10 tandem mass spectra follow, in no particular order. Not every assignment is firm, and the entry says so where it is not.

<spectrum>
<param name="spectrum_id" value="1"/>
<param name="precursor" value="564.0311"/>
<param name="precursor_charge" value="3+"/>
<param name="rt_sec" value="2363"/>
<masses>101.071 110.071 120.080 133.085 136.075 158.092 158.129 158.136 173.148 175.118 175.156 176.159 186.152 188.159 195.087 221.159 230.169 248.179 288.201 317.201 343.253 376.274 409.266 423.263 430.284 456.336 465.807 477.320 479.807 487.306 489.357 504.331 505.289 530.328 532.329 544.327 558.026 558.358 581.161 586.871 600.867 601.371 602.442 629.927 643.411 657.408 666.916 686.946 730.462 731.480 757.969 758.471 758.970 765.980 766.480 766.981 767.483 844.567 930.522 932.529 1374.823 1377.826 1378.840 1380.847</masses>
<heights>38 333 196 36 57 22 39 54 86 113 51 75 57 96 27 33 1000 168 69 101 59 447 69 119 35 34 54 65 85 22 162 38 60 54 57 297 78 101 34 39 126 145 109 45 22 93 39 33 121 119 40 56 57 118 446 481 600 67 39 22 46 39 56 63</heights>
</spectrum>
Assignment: (+229.16)-SNGK(+229.16)IELIK(+229.16) with an M+1 precursor
Chance of being right: 0.99
Assignments:
- 230.169: intact tag
- 376.274: y1
- 544.327: b6(2+)
- 489.357: y2
- 601.371: b7(2+) isotope
- 600.867: b7(2+)
- 423.263: b4(2+)
- 731.480: y4
- 602.442: y3
- 558.358: parent-NH3(3+) isotope
- 317.201: b1
- 657.408: b8(2+)
- 479.807: b5(2+)
- 558.026: parent-NH3(3+)
- 844.567: y5
- 629.927: y7(2+)
- 686.946: y8(2+)

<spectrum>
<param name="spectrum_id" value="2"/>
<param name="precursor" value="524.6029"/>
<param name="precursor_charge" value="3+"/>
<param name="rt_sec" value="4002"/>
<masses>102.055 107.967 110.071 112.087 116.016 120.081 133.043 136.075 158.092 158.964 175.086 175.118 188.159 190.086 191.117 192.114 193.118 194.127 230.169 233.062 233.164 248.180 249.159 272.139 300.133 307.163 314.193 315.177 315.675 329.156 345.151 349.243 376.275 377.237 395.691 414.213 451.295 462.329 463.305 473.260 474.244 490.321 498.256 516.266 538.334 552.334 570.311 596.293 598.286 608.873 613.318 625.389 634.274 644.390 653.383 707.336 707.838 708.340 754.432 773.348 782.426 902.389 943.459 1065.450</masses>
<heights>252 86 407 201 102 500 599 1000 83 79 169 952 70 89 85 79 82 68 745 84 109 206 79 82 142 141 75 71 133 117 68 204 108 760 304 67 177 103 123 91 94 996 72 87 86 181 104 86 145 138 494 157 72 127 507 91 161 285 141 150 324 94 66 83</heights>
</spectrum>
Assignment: (+229.16)-FLYEC(+57.02)PW(+15.99)RR
Chance of being right: 0.75
Lower-ranked matches: another sequence or form, 0.25
Assignments:
- 136.075: immonium Y
- 490.321: b2
- 175.118: y1
- 377.237: b1
- 230.169: intact tag
- 133.043: immonium C(cam)
- 653.383: b3
- 120.081: immonium F
- 613.318: y4-NH3
- 782.426: b4
- 395.691: y5(2+)
- 102.055: immonium E
- 349.243: a1
- 112.087: immonium R-NH3
- 625.389: a3
- 773.348: y5-NH3
- 598.286: y8(2+)
- 300.133: internal-PW(+15.99)
- 307.163: y4-NH3(2+)
- 754.432: a4
- 315.675: y4(2+)
- 462.329: a2
- 902.389: y6-NH3
- 516.266: y3-NH3
- 158.092: y1-NH3
- 1065.450: y7-NH3
- 272.139: internal-PW(+15.99)-CO
- 314.193: y2-NH3

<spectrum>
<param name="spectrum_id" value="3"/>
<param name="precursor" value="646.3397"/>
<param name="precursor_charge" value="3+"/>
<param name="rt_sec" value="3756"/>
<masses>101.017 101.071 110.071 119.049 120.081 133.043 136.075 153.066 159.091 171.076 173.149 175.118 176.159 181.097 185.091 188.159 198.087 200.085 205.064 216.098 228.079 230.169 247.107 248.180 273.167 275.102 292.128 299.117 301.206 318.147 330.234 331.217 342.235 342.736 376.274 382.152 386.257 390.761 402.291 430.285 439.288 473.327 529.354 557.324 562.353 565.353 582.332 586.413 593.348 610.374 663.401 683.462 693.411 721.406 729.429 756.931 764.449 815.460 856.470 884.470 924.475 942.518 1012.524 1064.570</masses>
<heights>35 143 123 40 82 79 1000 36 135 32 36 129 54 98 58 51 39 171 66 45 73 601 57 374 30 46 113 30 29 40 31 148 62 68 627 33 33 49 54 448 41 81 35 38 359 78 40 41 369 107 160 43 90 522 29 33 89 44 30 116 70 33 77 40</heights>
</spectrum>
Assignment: (+229.16)-TVYQYQC(+57.02)TTWK(+229.16) with an M+1 precursor
Chance of being right: 0.99
Assignments:
- 136.075: immonium Y
- 376.274: y1
- 230.169: intact tag
- 721.406: b4
- 430.285: b2
- 593.348: b3
- 562.353: y2
- 663.401: y3
- 331.217: b1
- 101.071: immonium Q
- 159.091: immonium W
- 884.470: b5
- 292.128: internal-YQ
- 693.411: a4
- 764.449: y4
- 133.043: immonium C(cam)
- 565.353: a3
- 1012.524: b6
- 924.475: y5
- 402.291: a2
- 856.470: a5
- 273.167: y2-NH3(2+)

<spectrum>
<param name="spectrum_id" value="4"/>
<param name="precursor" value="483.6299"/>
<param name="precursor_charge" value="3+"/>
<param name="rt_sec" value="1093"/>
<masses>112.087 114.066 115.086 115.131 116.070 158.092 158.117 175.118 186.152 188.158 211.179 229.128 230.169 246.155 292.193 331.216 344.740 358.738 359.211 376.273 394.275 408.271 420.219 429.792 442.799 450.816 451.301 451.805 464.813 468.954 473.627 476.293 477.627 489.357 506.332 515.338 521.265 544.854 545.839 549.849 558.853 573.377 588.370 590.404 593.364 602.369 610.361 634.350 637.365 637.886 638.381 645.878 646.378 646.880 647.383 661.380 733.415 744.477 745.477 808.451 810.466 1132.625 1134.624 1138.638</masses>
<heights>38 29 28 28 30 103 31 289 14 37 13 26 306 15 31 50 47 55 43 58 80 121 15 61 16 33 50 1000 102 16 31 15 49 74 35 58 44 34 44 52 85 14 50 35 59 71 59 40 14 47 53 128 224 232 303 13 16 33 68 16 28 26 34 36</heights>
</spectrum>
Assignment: (+229.16)-Q(+0.98)K(+229.16)VRTMAR
Chance of being right: 0.98
Assignments:
- 230.169: intact tag
- 175.118: y1
- 408.271: b3(2+)
- 158.092: y1-NH3
- 602.369: b6(2+)
- 593.364: b6-H2O(2+)
- 358.738: b2(2+)
- 331.216: a1
- 477.627: parent-H2O(3+)
- 637.886: b7(2+)
- 545.839: y7(2+)
- 359.211: b1
- 634.350: y5
- 112.087: immonium R-NH3
- 229.128: y2-NH3
- 733.415: y6
- 246.155: y2

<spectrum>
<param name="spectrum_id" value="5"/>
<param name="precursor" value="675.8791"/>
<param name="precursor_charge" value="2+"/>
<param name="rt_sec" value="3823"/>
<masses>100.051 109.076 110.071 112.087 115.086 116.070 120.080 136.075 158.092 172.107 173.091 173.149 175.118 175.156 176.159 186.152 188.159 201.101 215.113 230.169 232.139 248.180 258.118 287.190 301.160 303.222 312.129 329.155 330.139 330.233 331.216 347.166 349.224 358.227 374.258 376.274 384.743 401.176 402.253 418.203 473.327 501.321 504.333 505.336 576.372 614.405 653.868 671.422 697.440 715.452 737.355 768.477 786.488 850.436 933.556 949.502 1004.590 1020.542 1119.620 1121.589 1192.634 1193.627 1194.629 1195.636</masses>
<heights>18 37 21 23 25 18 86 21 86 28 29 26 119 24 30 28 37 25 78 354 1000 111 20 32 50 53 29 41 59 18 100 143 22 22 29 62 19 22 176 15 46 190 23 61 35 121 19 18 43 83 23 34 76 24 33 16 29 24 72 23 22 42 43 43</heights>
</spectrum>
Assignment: (+229.16)-TAVLTAFAN(+0.98)GR
Chance of being right: 0.99
Assignments:
- 232.139: y2
- 230.169: intact tag
- 501.321: b3
- 402.253: b2
- 347.166: y3
- 614.405: b4
- 175.118: y1
- 331.216: b1
- 158.092: y1-NH3
- 120.080: immonium F
- 715.452: b5
- 215.113: y2-NH3
- 786.488: b6
- 1119.620: b9
- 330.139: y3-NH3
- 303.222: a1
- 473.327: a3
- 697.440: b5-H2O
- 329.155: y3-H2O
- 768.477: b6-H2O
- 933.556: b7
- 1004.590: b8
- 173.091: internal-TA
- 374.258: a2
- 850.436: y8
- 1020.542: y10
- 737.355: y7
- 112.087: immonium R-NH3
- 401.176: y4-NH3
- 949.502: y9
- 418.203: y4

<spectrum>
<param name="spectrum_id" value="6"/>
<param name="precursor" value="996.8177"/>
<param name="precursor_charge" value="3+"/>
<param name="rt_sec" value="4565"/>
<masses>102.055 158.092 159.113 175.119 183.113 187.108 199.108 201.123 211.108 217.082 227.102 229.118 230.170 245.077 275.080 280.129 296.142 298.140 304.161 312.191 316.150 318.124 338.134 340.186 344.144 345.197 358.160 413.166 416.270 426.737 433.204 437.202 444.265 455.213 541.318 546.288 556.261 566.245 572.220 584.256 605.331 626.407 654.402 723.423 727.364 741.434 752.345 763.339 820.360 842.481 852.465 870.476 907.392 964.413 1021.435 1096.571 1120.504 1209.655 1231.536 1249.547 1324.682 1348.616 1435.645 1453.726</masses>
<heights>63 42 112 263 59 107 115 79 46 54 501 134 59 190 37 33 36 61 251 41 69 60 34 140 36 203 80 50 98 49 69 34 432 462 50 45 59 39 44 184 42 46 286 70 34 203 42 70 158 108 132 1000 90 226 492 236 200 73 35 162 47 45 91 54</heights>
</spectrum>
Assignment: (+229.16)-DVPLSEPEIDEVSVEVGGSGGC(+57.02)LEER with an M+1 precursor
Chance of being right: 0.99
Assignments:
- 870.476: b6
- 227.102: internal-EP
- 1021.435: y10
- 455.213: internal-PEID
- 444.265: b2
- 654.402: b4
- 175.119: y1
- 304.161: y2
- 1096.571: b8
- 964.413: y9
- 741.434: b5
- 345.197: b1
- 1120.504: y11
- 245.077: internal-DE
- 584.256: internal-PEIDE
- 1249.547: y12
- 820.360: y7
- 340.186: internal-PEI
- 229.118: internal-ID
- 852.465: b6-H2O
- 199.108: internal-EP-CO
- 159.113: internal-VS-CO
- 842.481: a6
- 187.108: internal-VS
- 416.270: a2
- 1435.645: y14
- 907.392: y8
- 358.160: internal-EID
- 201.123: internal-LS
- 1209.655: b9
- 723.423: b5-H2O
- 763.339: y6
- 316.150: internal-EVS
- 433.204: y3
- 102.055: immonium E
- 298.140: internal-EVS-H2O
- 230.170: intact tag
- 183.113: internal-LS-H2O
- 217.082: internal-SE
- 1453.726: b11
- 541.318: b3
- 1324.682: b10
- 626.407: a4
- 1348.616: y13
- 546.288: y4
- 158.092: y1-NH3
- 275.080: internal-GGC(+57.02)
- 344.144: internal-DEV
- 1231.536: y12-H2O

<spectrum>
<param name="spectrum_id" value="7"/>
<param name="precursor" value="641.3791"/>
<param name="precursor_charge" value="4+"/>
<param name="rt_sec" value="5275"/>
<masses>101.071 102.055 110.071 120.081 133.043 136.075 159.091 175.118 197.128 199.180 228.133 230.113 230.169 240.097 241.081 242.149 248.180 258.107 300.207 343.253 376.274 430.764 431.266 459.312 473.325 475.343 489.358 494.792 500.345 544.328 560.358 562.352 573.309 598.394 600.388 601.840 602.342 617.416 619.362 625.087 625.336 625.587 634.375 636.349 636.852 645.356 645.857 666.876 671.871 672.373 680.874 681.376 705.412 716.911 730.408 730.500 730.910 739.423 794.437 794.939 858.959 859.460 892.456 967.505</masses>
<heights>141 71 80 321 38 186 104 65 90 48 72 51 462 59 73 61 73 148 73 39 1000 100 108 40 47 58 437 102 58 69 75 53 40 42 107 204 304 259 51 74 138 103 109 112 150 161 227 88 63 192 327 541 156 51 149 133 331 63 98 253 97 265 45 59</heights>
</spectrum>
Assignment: (+229.16)-ASK(+229.16)DQVDSAVQELLQLK(+229.16) with an M+3 precursor
Chance of being right: 0.95
Assignments:
- 376.274: y1
- 681.376: b9(2+) isotope
- 230.169: intact tag
- 489.358: y2
- 730.910: b10(2+) isotope
- 680.874: b9(2+)
- 602.342: b7(2+) isotope
- 859.460: b12(2+) isotope
- 617.416: y3
- 794.939: b11(2+) isotope
- 645.857: b8(2+) isotope
- 601.840: b7(2+)
- 672.373: b9-H2O(2+) isotope
- 645.356: b8(2+)
- 636.852: b8-H2O(2+) isotope
- 730.408: b10(2+)
- 258.107: internal-QE
- 101.071: immonium Q
- 730.500: y4
- 636.349: b8-H2O(2+)
- 431.266: b4(2+) isotope
- 494.792: b5(2+)
- 430.764: b4(2+)
- 794.437: b11(2+)
- 858.959: b12(2+)
- 228.133: internal-QV
- 102.055: immonium E
- 544.328: b6(2+)
- 671.871: b9-H2O(2+)
- 242.149: internal-LQ
- 240.097: internal-QE-H2O
- 230.113: internal-QE-CO

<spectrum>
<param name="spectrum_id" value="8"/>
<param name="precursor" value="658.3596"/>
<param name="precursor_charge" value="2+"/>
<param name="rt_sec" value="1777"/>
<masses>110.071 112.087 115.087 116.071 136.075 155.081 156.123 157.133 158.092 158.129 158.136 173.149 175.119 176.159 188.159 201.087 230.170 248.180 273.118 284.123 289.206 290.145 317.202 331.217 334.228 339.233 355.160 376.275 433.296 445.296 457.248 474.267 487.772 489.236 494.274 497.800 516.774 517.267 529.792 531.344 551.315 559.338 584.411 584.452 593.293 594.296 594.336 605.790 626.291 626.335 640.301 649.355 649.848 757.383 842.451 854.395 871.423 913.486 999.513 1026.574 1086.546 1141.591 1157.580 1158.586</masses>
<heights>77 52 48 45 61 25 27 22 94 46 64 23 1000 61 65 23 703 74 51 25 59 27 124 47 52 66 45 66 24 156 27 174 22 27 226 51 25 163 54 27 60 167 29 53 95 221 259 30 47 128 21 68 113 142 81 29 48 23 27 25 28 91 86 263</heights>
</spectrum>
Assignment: SK(+229.16)NPGEALDR
Chance of being right: 0.99
Assignments:
- 175.119: y1
- 230.170: intact tag
- 474.267: y4
- 559.338: b3
- 445.296: b2
- 757.383: y7
- 649.848: parent-NH3(2+)
- 158.092: y1-NH3
- 1141.591: b9
- 842.451: b6
- 649.355: parent-H2O(2+)
- 112.087: immonium R-NH3
- 273.118: y2-NH3
- 871.423: y8
- 355.160: internal-PGEA
- 854.395: y8-NH3
- 531.344: a3
- 457.248: b7(2+)
- 290.145: y2
- 284.123: internal-PGE
- 1026.574: b8
- 913.486: b7

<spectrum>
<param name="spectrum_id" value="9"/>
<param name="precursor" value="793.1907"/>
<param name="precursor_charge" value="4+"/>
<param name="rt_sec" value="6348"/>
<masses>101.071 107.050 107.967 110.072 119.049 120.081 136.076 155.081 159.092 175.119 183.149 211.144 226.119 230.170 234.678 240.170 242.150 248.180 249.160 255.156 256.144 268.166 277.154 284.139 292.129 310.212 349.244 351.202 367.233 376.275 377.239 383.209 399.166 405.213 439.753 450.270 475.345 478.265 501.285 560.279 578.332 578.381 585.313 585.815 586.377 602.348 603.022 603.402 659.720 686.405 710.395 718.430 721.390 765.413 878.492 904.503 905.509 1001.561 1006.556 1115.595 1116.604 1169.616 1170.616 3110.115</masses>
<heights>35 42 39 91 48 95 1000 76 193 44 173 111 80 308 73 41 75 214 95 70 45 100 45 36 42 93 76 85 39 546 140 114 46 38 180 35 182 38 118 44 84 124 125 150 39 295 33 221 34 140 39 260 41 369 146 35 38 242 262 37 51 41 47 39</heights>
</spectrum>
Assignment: (+229.16)-FPQYLQYLYQGPIVLNPWDQVK(+229.16) with an M+2 precursor
Chance of being right: 0.95
Assignments:
- 136.076: immonium Y
- 376.275: y1
- 765.413: b4
- 230.170: intact tag
- 602.348: b3
- 1006.556: b6
- 718.430: y4
- 1001.561: y6
- 603.402: y3
- 159.092: immonium W
- 475.345: y2
- 183.149: internal-PI-CO
- 878.492: b5
- 377.239: b1
- 501.285: y6(2+)
- 211.144: internal-PI
- 268.166: internal-GPI
- 120.081: immonium F
- 249.160: internal-YL-CO
- 310.212: internal-PIV
- 351.202: y4-NH3(2+)
- 226.119: internal-PQ
- 349.244: a1
- 155.081: internal-GP
- 242.150: internal-LQ
- 1116.604: y7 isotope
- 1170.616: b7 isotope
- 399.166: internal-PWD
- 256.144: internal-PW-CO
- 277.154: internal-YL
- 292.129: internal-QY
- 1169.616: b7
- 367.233: internal-GPIV
- 586.377: y3-NH3
- 405.213: internal-QYL
- 905.509: y5 isotope
- 1115.595: y7
- 284.139: internal-PW
- 101.071: immonium Q
- 904.503: y5

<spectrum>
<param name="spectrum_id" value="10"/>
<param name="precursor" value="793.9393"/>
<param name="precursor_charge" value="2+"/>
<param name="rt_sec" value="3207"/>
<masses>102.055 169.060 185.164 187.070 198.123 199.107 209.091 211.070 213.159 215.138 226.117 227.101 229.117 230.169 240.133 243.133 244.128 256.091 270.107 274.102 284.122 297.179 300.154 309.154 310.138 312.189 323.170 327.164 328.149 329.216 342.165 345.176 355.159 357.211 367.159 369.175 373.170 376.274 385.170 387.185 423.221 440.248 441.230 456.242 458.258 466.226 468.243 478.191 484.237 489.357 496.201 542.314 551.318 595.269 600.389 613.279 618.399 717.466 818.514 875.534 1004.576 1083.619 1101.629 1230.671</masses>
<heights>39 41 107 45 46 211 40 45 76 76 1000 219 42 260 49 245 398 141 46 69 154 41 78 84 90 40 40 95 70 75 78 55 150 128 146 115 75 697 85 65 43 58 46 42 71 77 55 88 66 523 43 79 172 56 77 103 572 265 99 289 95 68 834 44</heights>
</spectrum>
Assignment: GSVLEPEGTVEIK(+229.16)
Chance of being right: 0.99
Assignments:
- 226.117: b3-H2O
- 1101.629: y8
- 376.274: y1
- 618.399: y3
- 489.357: y2
- 244.128: b3
- 875.534: y6
- 717.466: y4
- 230.169: intact tag
- 243.133: internal-LE
- 227.101: internal-EP
- 199.107: internal-EP-CO
- 551.318: y8(2+)
- 284.122: internal-PEG
- 357.211: b4
- 185.164: internal-VL-CO
- 613.279: internal-PEGTVE
- 818.514: y5
- 1004.576: y7
- 385.170: internal-PEGT
- 542.314: y8-H2O(2+)
- 600.389: y3-H2O
- 215.138: internal-LE-CO
- 213.159: internal-VL
- 329.216: a4
- 1083.619: y8-H2O
- 484.237: internal-PEGTV
- 387.185: internal-EGTV
- 468.243: b5-H2O
- 187.070: internal-EG
- 1230.671: y9
- 229.117: internal-VE
- 169.060: internal-EG-H2O
- 209.091: internal-EP-H2O
- 102.055: immonium E

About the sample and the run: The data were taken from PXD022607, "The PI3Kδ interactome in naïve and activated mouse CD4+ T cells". Organism: Mus musculus. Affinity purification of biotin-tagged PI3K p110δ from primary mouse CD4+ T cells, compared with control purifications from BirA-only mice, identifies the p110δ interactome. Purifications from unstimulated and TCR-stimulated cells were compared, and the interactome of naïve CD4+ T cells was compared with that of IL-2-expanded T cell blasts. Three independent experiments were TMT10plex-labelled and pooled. Proteins were cut into peptides with trypsin. Acquisition details: instrument Q Exactive Plus, fragmentation HCD.